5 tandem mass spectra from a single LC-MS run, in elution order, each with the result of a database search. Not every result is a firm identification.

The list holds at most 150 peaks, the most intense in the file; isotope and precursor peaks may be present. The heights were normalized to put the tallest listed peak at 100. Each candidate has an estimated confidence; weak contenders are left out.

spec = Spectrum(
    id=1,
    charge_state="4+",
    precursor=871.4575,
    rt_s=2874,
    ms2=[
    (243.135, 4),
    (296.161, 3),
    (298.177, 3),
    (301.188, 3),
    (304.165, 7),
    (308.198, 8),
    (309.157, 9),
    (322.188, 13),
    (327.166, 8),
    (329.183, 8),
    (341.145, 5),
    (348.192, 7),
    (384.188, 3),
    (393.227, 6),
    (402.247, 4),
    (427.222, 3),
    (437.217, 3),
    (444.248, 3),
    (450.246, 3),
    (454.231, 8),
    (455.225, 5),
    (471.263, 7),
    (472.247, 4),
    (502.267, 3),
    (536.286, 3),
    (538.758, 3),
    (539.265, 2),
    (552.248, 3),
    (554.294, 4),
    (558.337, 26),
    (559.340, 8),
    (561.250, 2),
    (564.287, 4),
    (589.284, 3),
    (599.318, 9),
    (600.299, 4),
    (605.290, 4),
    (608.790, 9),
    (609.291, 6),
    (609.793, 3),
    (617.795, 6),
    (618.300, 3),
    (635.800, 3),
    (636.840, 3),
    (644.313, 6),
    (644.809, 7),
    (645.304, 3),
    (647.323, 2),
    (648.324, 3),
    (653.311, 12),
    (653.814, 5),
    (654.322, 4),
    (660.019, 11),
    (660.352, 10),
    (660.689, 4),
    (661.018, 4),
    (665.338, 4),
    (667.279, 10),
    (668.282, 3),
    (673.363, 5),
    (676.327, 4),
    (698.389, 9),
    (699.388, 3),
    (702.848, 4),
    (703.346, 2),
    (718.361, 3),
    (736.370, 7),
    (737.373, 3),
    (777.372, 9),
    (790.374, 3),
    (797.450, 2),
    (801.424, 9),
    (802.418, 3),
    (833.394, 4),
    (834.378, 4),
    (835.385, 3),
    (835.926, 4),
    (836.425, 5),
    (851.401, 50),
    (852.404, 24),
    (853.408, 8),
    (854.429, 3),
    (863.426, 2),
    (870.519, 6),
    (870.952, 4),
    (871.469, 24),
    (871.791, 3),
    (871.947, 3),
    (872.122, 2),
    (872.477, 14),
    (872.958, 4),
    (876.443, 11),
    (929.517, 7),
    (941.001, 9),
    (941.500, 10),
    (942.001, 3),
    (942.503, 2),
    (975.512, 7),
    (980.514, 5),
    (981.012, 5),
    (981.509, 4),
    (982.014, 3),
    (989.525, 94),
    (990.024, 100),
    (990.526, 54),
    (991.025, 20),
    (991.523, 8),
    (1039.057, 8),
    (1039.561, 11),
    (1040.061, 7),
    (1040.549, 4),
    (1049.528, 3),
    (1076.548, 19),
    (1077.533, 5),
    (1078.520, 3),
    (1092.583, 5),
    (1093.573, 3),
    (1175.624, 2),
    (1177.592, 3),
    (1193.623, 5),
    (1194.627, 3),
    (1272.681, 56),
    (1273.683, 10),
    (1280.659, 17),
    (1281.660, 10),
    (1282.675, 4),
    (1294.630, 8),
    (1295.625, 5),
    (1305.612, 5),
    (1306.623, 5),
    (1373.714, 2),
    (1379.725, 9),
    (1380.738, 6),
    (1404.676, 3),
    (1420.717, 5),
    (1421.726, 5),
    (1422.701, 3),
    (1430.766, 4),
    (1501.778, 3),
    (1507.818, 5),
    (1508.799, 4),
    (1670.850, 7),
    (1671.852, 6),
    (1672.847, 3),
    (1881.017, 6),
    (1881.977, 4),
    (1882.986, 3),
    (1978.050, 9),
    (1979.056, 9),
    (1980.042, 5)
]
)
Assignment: AIHAGNTADPQTGAVVPPIYQVSTYKQDGVGGLR via the M+2 peak
Certainty: high
Chemical formula: C153H242N44O49
Interpreted peaks: 308.198 (internal PPI), 309.157 (internal PQT-H2O), 322.188 (b(3)), 327.166 (internal PQT), 329.183 (internal TGAV), 341.145 (internal DPQ), 384.188 (internal PQTG), 393.227 (b(4)), 402.247 (y(4)), 450.246 (b(5)), 455.225 (internal PQTGA), 471.263 (internal PPIY), 502.267 (internal PIYQ), 538.758 (b(11)^2+), 539.265 (b(11)^2+ M+1), 554.294 (internal PQTGAV), 558.337 (y(6)), 559.340 (y(6) M+1), 564.287 (b(6)), 589.284 (b(12)^2+), 599.318 (internal PPIYQ), 608.790 (b(13)-H2O^2+), 609.291 (b(13)-H2O^2+ M+1), 609.793 (b(13)-H2O^2+ M+2), 617.795 (b(13)^2+), 618.300 (b(13)^2+ M+1), 644.313 (b(14)-H2O^2+), 644.809 (b(14)-NH3^2+), 647.323 (b(7)-H2O), 648.324 (b(7)-H2O M+1), 653.311 (b(14)^2+), 653.814 (b(14)^2+ M+1), 654.322 (b(14)^2+ M+2), 660.019 (y(18)^3+), 660.352 (y(18)^3+ M+1), 660.689 (y(18)^3+ M+2), 661.018 (y(18)^3+ M+3), 665.338 (b(7)), 673.363 (y(7)), 698.389 (internal PPIYQV), 699.388 (internal PPIYQV M+1), 702.848 (b(15)^2+), 703.346 (b(15)^2+ M+1), 718.361 (b(8)-H2O), 736.370 (b(8)), 737.373 (b(8) M+1), 801.424 (y(8)), 833.394 (b(9)-H2O), 834.378 (b(9)-NH3), 835.385 (b(9)-NH3 M+1), 835.926 (y(15)^2+), 836.425 (y(15)^2+ M+1), 851.401 (b(9)), 852.404 (b(9) M+1), 853.408 (b(9) M+2), 870.952 (prec^4+), 929.517 (y(9)), 941.001 (y(17)^2+), 941.500 (y(17)^2+ M+1), 942.001 (y(17)^2+ M+2), 942.503 (y(17)^2+ M+3), 980.514 (y(18)-H2O^2+), 981.012 (y(18)-H2O^2+ M+1), 981.509 (y(18)-H2O^2+ M+2), 982.014 (y(18)-H2O^2+ M+3), 989.525 (y(18)^2+), 990.024 (y(18)^2+ M+1), 990.526 (y(18)^2+ M+2), 991.025 (y(18)^2+ M+3), 1039.057 (y(19)^2+), 1039.561 (y(19)^2+ M+1), 1040.061 (y(19)^2+ M+2), 1092.583 (y(10)), 1175.624 (y(11)-H2O), 1193.623 (y(11)), 1194.627 (y(11) M+1), 1280.659 (y(12)), 1281.660 (y(12) M+1), 1305.612 (b(14)), 1306.623 (b(14) M+1), 1379.725 (y(13)), 1380.738 (y(13) M+1), 1404.676 (b(15)), 1670.850 (y(15)), 1671.852 (y(15) M+1), 1672.847 (y(15) M+2), 1978.050 (y(18)), 1979.056 (y(18) M+1)

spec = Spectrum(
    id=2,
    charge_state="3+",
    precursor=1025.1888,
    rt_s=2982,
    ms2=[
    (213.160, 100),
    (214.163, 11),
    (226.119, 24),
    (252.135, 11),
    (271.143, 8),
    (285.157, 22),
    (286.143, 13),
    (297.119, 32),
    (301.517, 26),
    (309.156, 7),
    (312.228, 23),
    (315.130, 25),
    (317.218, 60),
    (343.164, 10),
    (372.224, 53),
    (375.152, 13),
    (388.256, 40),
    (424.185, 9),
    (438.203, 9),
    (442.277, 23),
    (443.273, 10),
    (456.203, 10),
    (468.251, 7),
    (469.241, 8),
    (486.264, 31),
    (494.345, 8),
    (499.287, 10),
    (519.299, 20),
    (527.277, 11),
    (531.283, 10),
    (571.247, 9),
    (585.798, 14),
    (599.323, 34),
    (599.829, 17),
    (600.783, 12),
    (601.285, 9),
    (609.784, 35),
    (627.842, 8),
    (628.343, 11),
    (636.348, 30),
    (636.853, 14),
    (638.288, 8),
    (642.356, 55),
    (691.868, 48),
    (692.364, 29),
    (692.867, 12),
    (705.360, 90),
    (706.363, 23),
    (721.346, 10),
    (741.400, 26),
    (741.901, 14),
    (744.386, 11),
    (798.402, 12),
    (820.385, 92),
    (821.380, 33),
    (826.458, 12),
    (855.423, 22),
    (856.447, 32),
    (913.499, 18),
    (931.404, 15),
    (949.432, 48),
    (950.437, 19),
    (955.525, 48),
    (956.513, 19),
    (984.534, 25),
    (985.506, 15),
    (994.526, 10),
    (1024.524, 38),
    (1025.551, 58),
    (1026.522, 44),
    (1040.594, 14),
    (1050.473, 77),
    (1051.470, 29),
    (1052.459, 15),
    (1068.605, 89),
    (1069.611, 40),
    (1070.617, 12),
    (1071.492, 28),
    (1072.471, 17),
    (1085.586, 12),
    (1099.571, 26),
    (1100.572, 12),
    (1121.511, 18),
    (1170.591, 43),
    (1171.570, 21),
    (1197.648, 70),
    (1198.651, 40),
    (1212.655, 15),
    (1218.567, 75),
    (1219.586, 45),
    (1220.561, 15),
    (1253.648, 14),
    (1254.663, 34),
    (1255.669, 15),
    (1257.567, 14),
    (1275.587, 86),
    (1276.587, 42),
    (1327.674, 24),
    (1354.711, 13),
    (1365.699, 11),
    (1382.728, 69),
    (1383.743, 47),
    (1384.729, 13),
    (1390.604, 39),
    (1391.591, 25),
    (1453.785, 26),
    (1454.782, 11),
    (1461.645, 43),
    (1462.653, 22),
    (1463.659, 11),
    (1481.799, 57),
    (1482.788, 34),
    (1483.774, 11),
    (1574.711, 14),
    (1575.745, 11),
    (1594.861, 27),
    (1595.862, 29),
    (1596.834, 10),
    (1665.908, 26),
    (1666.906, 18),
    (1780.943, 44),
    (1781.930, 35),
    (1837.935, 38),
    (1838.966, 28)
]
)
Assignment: VIVSEGDRVIEGQVLADGPATENGEM(+15.99)ALGK via the M+3 peak
Certainty: medium
Other contenders: VIVSEGDRVIEGQVLADGP(+15.99)ATENGEMALGK via the M+3 peak [very low]; VIVSEGDRVIEGQVLADGPATEN(+0.98)GEM(+15.99)ALGK via the M+2 peak [very low]
Interpreted peaks for the leading candidate: 213.160 (b(2)), 214.163 (b(2) M+1), 226.119 (internal GPA), 285.157 (internal GQV), 297.119 (internal EGQ-H2O), 312.228 (b(3)), 315.130 (internal EGQ), 317.218 (y(3)), 388.256 (y(4)), 599.323 (b(11)^2+), 599.829 (b(11)^2+ M+1), 627.842 (b(12)^2+), 628.343 (b(12)^2+ M+1), 691.868 (b(13)^2+), 692.364 (b(13)^2+ M+1), 692.867 (b(13)^2+ M+2), 721.346 (y(7)), 741.400 (b(14)^2+), 741.901 (b(14)^2+ M+1), 856.447 (b(8)), 955.525 (b(9)), 994.526 (b(20)-H2O^2+), 1068.605 (b(10)), 1069.611 (b(10) M+1), 1070.617 (b(10) M+2), 1197.648 (b(11)), 1198.651 (b(11) M+1), 1254.663 (b(12)), 1255.669 (b(12) M+1), 1365.699 (b(13)-NH3), 1382.728 (b(13)), 1383.743 (b(13) M+1), 1481.799 (b(14)), 1594.861 (b(15)), 1595.862 (b(15) M+1), 1665.908 (b(16)), 1666.906 (b(16) M+1), 1780.943 (b(17)), 1837.935 (b(18))

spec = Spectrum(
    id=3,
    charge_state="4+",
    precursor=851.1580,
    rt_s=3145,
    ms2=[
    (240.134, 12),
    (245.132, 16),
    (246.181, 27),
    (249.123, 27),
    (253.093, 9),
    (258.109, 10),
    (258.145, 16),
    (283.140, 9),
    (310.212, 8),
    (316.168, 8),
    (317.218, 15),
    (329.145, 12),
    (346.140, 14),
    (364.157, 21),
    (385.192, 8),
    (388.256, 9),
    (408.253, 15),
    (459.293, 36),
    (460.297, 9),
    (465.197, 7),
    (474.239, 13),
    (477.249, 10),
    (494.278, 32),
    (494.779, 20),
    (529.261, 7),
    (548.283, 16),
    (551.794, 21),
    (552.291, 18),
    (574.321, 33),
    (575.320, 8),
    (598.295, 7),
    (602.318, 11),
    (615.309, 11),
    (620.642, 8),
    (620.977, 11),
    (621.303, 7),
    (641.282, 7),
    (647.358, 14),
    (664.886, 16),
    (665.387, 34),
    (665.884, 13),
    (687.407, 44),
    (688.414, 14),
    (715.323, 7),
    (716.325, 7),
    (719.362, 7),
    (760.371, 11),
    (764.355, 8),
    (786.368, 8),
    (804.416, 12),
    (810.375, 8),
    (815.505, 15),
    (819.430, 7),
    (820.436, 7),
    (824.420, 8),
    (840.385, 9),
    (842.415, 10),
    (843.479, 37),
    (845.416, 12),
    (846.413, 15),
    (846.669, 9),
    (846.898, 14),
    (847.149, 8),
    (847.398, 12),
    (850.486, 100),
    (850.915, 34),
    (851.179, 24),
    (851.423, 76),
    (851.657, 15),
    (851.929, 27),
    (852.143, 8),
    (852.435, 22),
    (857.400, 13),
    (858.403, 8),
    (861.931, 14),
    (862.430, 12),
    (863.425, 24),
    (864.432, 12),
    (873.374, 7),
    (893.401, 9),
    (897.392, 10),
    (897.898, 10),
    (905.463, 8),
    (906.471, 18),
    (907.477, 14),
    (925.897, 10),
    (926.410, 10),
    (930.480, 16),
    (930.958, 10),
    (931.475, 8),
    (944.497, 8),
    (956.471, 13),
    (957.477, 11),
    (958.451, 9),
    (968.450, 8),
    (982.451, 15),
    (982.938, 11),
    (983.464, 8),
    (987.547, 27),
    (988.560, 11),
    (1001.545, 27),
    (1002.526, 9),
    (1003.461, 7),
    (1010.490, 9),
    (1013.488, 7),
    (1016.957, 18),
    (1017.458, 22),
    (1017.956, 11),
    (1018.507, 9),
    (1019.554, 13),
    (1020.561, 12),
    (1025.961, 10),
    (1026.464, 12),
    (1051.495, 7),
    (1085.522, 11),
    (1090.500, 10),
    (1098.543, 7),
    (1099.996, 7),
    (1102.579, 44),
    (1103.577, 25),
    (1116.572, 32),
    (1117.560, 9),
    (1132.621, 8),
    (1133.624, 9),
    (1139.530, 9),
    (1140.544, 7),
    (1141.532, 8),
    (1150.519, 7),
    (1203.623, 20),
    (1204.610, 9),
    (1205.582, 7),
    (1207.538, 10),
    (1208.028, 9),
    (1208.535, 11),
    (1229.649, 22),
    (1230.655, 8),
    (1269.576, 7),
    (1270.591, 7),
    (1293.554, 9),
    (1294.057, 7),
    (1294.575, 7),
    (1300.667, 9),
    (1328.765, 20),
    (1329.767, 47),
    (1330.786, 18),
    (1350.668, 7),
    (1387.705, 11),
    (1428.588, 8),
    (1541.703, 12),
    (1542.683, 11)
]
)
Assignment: FTDTGNKVFEC(+57.02)ELHDGLSFTN(+0.98)GDKLDAAAVK via the M+1 peak
Certainty: fairly high
Chemical formula: C148H226N38O52S
Interpreted peaks: 240.134 (internal GLS-H2O), 246.181 (y(2)), 249.123 (b(2)), 253.093 (internal HD), 258.109 (internal DAA), 258.145 (internal GLS), 317.218 (y(3)), 329.145 (internal DAAA), 346.140 (b(3)-H2O), 364.157 (b(3)), 388.256 (y(4)), 408.253 (y(8)^2+), 459.293 (y(5)), 460.297 (y(5) M+1), 465.197 (b(4)), 494.278 (y(10)^2+), 494.779 (y(10)^2+ M+1), 551.794 (y(11)^2+), 552.291 (y(11)^2+ M+1), 574.321 (y(6)), 575.320 (y(6) M+1), 602.318 (y(12)^2+), 620.642 (y(18)^3+), 620.977 (y(18)^3+ M+1), 641.282 (b(11)-H2O^2+), 687.407 (y(7)), 688.414 (y(7) M+1), 719.362 (y(14)^2+), 764.355 (b(7)), 804.416 (y(16)^2+), 815.505 (y(8)), 845.416 (b(8)-H2O), 846.413 (prec-H2O^4+), 846.669 (prec-H2O^4+ M+1), 861.931 (y(17)^2+), 862.430 (y(17)^2+ M+1), 863.425 (b(8)), 864.432 (b(8) M+1), 897.392 (b(15)^2+), 897.898 (b(15)^2+ M+1), 925.897 (b(16)^2+), 982.451 (b(17)^2+), 987.547 (y(10)), 1010.490 (b(9)), 1016.957 (b(18)-H2O^2+), 1017.458 (b(18)-H2O^2+ M+1), 1017.956 (b(18)-H2O^2+ M+2), 1025.961 (b(18)^2+), 1026.464 (b(18)^2+ M+1), 1051.495 (y(29)^3+), 1085.522 (b(30)^3+), 1090.500 (b(19)-H2O^2+), 1102.579 (y(11)), 1103.577 (y(11) M+1), 1139.530 (b(10)), 1203.623 (y(12)), 1207.538 (b(21)^2+), 1269.576 (y(23)^2+), 1293.554 (b(23)^2+), 1294.057 (b(23)^2+ M+1), 1350.668 (y(13)), 1428.588 (b(12)), 1541.703 (b(13)), 1542.683 (b(28)^2+)

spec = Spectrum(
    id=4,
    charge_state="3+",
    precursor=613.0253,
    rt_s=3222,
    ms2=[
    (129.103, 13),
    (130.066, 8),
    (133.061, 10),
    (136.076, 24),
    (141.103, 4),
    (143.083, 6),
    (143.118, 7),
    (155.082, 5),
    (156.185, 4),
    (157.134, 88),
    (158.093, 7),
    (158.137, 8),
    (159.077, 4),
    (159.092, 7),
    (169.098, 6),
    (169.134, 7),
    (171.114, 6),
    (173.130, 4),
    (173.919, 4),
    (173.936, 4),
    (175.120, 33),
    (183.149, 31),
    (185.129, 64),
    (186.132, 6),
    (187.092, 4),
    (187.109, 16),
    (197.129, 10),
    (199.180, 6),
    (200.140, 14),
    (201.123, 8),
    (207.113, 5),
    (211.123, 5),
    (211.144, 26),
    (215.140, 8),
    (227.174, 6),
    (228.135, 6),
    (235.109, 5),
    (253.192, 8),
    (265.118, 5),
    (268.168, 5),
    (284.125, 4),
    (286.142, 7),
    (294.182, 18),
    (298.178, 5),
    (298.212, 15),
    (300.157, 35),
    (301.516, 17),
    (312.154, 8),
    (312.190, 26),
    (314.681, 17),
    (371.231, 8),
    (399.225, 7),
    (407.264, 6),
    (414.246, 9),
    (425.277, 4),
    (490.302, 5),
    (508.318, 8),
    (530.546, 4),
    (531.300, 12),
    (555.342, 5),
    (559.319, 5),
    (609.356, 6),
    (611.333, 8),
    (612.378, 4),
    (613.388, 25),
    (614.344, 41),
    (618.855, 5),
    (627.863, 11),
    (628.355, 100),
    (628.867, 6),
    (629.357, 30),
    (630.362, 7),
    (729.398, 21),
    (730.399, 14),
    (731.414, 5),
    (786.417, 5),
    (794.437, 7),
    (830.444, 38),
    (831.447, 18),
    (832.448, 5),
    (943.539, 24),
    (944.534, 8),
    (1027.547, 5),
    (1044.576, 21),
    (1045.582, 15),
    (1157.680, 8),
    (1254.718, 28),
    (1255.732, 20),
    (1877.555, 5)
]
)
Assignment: ALLADVPLTLTTPGGGK(+57.02)R
Certainty: medium
Interpreted peaks: 155.082 (internal PG), 157.134 (a(2)), 158.093 (y(1)-NH3), 158.137 (a(2) M+1), 169.134 (internal VP-CO), 175.120 (y(1)), 183.149 (internal PL-CO), 185.129 (b(2)), 186.132 (b(2) M+1), 197.129 (internal VP), 199.180 (internal LL-CO), 211.144 (internal PL), 215.140 (internal LT), 227.174 (internal LL), 286.142 (internal ADV), 294.182 (internal PLT-H2O), 298.212 (b(3)), 300.157 (internal LAD), 312.154 (internal DVP), 312.190 (internal PLT), 314.681 (y(6)^2+), 399.225 (internal LADV), 425.277 (internal PLTL), 531.300 (y(5)), 611.333 (y(6)-NH3), 618.855 (y(12)-H2O^2+), 627.863 (y(12)^2+), 628.355 (y(6)), 629.357 (y(6) M+1), 630.362 (y(6) M+2), 729.398 (y(7)), 730.399 (y(7) M+1), 830.444 (y(8)), 831.447 (y(8) M+1), 832.448 (y(8) M+2), 943.539 (y(9)), 944.534 (y(9) M+1), 1027.547 (y(10)-NH3), 1044.576 (y(10)), 1045.582 (y(10) M+1), 1157.680 (y(11)), 1254.718 (y(12)), 1255.732 (y(12) M+1)

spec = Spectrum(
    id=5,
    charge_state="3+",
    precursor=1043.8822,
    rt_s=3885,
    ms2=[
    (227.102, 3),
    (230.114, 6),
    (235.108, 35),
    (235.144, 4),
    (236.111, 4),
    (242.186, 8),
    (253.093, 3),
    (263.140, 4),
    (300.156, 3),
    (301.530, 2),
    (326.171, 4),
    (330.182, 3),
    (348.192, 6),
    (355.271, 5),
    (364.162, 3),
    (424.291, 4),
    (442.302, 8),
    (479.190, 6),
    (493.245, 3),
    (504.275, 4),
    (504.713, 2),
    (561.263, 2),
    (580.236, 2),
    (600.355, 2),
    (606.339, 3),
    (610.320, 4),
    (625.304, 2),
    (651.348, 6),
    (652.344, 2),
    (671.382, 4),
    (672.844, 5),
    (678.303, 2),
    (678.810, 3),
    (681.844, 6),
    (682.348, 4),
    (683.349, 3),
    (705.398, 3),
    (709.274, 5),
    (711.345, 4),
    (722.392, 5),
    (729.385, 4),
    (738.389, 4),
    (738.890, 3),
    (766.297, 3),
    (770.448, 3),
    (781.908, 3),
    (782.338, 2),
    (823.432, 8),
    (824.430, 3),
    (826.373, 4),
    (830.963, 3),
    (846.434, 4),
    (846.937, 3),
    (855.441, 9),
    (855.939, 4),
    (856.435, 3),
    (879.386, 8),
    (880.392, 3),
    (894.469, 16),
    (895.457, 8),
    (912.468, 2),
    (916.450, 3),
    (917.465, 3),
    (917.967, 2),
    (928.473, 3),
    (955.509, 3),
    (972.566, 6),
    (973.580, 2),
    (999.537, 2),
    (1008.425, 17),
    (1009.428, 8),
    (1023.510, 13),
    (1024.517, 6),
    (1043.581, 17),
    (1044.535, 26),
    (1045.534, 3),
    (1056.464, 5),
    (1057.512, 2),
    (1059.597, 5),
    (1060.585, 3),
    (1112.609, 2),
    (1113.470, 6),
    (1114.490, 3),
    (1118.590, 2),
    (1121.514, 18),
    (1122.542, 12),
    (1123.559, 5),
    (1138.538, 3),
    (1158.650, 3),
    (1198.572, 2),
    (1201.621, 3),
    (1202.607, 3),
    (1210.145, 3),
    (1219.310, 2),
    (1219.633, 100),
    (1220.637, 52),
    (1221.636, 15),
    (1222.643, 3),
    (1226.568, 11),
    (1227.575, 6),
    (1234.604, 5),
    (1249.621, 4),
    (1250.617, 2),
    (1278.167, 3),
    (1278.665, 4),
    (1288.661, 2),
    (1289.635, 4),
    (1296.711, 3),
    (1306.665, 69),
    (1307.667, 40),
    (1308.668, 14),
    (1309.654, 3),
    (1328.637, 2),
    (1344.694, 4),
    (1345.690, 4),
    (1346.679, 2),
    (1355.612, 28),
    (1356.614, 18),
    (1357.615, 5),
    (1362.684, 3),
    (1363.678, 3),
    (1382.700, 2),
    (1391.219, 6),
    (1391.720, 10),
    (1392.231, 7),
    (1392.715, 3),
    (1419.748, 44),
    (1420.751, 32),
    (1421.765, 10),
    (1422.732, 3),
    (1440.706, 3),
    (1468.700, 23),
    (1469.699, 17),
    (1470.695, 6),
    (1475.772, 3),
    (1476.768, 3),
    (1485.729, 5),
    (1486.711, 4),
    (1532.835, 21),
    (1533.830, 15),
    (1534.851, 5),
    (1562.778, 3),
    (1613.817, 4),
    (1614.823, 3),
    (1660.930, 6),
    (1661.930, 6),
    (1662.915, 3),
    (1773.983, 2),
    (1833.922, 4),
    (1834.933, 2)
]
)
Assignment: AYLPEHDTEGLEIKILSPVEATAFSLER via the M+1 peak
Certainty: high
Chemical formula: C141H222N34O46
Interpreted peaks: 227.102 (internal PE), 235.108 (b(2)), 236.111 (b(2) M+1), 242.186 (internal IK), 253.093 (internal HD), 300.156 (internal EGL), 326.171 (internal PVE), 330.182 (b(3)-H2O), 348.192 (b(3)), 355.271 (internal IKI), 364.162 (internal PEH), 442.302 (internal KILS), 479.190 (internal PEHD), 504.275 (y(4)), 580.236 (internal PEHDT), 610.320 (y(11)^2+), 651.348 (y(5)), 678.303 (b(12)^2+), 678.810 (b(12)^2+ M+1), 683.349 (a(6)), 709.274 (internal PEHDTE), 711.345 (b(6)), 823.432 (y(7)), 824.430 (y(7) M+1), 826.373 (b(7)), 830.963 (y(15)^2+), 846.434 (b(15)-H2O^2+), 846.937 (b(15)-H2O^2+ M+1), 855.441 (b(15)^2+), 855.939 (b(15)^2+ M+1), 856.435 (b(15)^2+ M+2), 894.469 (y(8)), 955.509 (b(17)^2+), 1023.510 (y(9)), 1024.517 (y(9) M+1), 1056.464 (b(9)), 1198.572 (a(11)), 1201.621 (y(11)-H2O), 1202.607 (y(11)-NH3), 1219.633 (y(11)), 1220.637 (y(11) M+1), 1221.636 (y(11) M+2), 1222.643 (y(11) M+3), 1226.568 (b(11)), 1227.575 (b(11) M+1), 1278.167 (y(23)^2+), 1278.665 (y(23)^2+ M+1), 1288.661 (y(12)-H2O), 1289.635 (y(12)-NH3), 1306.665 (y(12)), 1307.667 (y(12) M+1), 1308.668 (y(12) M+2), 1355.612 (b(12)), 1356.614 (b(12) M+1), 1357.615 (b(12) M+2), 1382.700 (y(25)-NH3^2+), 1391.219 (y(25)^2+), 1391.720 (y(25)^2+ M+1), 1392.231 (y(25)^2+ M+2), 1419.748 (y(13)), 1420.751 (y(13) M+1), 1421.765 (y(13) M+2), 1440.706 (a(13)), 1468.700 (b(13)), 1469.699 (b(13) M+1), 1470.695 (b(13) M+2), 1532.835 (y(14)), 1533.830 (y(14) M+1), 1660.930 (y(15)), 1661.930 (y(15) M+1)

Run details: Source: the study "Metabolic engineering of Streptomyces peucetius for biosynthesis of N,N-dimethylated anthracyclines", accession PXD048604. The sample comes from Streptomyces peucetius subsp. caesius. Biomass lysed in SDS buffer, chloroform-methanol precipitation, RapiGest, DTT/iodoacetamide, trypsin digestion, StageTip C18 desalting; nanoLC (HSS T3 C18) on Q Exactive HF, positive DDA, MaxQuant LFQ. The proteins had been digested by trypsin. MS instrument: Q Exactive HF | fragmentation: HCD.